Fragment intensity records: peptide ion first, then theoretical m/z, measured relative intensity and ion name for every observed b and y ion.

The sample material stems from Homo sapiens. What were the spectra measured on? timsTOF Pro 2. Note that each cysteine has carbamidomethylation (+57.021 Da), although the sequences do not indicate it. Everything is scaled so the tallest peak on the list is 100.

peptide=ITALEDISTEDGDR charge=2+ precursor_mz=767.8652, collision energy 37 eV
347.167 = 74 y3
528.303 = 100 b5
591.237 = 70 y5
643.330 = 67 b6
692.285 = 82 y6
756.414 = 37 b7
779.317 = 59 y7
892.401 = 50 y8
1007.428 = 81 y9
1136.470 = 43 y10
1249.554 = 24 y11
1320.591 = 37 y12

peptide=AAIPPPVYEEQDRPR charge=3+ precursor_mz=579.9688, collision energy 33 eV
400.704 = 8 y6^2
428.273 = 13 y3
546.757 = 25 y8^2
596.291 = 9 y9^2
644.818 = 55 y10^2
671.358 = 16 y5
693.344 = 61 y11^2
733.867 = 17 b13^2
741.870 = 100 y12^2
782.394 = 7 b14^2
798.412 = 14 y13^2
800.401 = 4 y6
929.444 = 8 y7
1092.507 = 4 y8
1191.575 = 5 y9
1288.628 = 7 y10
1385.681 = 5 y11

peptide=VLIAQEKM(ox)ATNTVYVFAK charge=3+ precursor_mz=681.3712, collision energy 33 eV
213.160 = 79 b2
326.244 = 44 b3
658.848 = 69 b12^2
708.382 = 99 b13^2
759.387 = 46 y13^2
858.935 = 77 y15^2
915.477 = 100 y16^2

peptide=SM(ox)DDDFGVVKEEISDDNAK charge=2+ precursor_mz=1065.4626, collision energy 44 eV
218.150 = 98 y2
332.193 = 50 y3
350.102 = 100 b3
447.220 = 100 y4
562.247 = 78 y5
580.156 = 82 b5
649.279 = 92 y6
762.363 = 85 y7
883.314 = 44 b8
891.405 = 98 y8
1020.448 = 82 y9
1148.543 = 51 y10
1247.611 = 73 y11

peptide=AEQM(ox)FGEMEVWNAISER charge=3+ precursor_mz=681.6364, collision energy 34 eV
391.194 = 41 y3
476.181 = 23 b4
504.278 = 100 y4
552.278 = 52 y9^2
575.315 = 57 y5
623.249 = 30 b5
680.271 = 23 b6
682.319 = 42 y11^2
689.358 = 34 y6
809.313 = 29 b7
875.437 = 25 y7
940.354 = 42 b8
974.505 = 23 y8
1069.396 = 18 b9

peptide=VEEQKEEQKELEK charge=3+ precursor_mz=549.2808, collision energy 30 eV
372.182 = 83 b6^2
389.239 = 37 y3
516.764 = 100 y8^2
629.302 = 16 b10^2
644.841 = 49 y10^2
646.377 = 24 y5
743.357 = 33 b6
773.883 = 57 y12^2
774.436 = 31 y6
903.478 = 34 y7
1032.521 = 21 y8

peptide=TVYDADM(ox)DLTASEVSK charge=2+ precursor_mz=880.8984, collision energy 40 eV
462.256 = 62 y4
479.214 = 75 b4
549.288 = 70 y5
550.251 = 100 b5
620.325 = 55 y6
721.373 = 37 y7
812.313 = 63 b7
949.484 = 45 y9
1096.519 = 62 y10

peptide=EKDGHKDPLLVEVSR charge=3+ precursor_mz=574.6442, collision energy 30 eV
262.151 = 10 y2
295.169 = 13 y5^2
361.219 = 12 y3
454.217 = 39 b8^2
456.779 = 27 y8^2
490.262 = 63 y4
510.759 = 34 b9^2
567.252 = 5 b5
567.301 = 39 b10^2
578.340 = 30 y10^2
589.330 = 100 y5
616.835 = 32 b11^2
675.380 = 29 y12^2
681.357 = 31 b12^2
702.414 = 79 y6
732.894 = 23 y13^2
810.374 = 24 b7
815.499 = 14 y7
912.551 = 13 y8
1020.511 = 29 b9
1027.578 = 18 y9
1133.595 = 22 b10

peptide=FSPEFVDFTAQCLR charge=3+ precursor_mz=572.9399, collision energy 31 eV
461.203 = 58 b4
576.292 = 87 y4
647.329 = 92 y5
748.377 = 100 y6
822.367 = 19 b7
969.435 = 32 b8
1010.472 = 49 y8
1109.541 = 54 y9

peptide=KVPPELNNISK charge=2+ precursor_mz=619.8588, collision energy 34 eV
325.223 = 63 b3
347.229 = 59 y3
575.315 = 45 y5
688.399 = 45 y6
778.446 = 38 b7
892.489 = 44 b8
914.494 = 25 y8
1005.573 = 100 b9
1011.547 = 96 y9

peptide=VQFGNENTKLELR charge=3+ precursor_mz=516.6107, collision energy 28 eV
228.134 = 34 b2
288.203 = 26 y2
501.783 = 39 y8^2
530.330 = 24 y4
558.804 = 26 y9^2
587.315 = 29 y10^2
658.425 = 24 y5
660.849 = 100 y11^2
687.357 = 17 b12^2
724.878 = 27 y12^2
759.472 = 22 y6
873.515 = 31 y7
1002.558 = 13 y8

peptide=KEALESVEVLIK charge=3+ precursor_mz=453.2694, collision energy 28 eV
258.145 = 52 b2
260.197 = 70 y2
329.182 = 36 b3
373.281 = 54 y3
442.266 = 45 b4
472.349 = 46 y4
571.309 = 39 b5
601.392 = 89 y5
658.341 = 57 b6
700.460 = 100 y6
787.492 = 30 y7
886.452 = 46 b8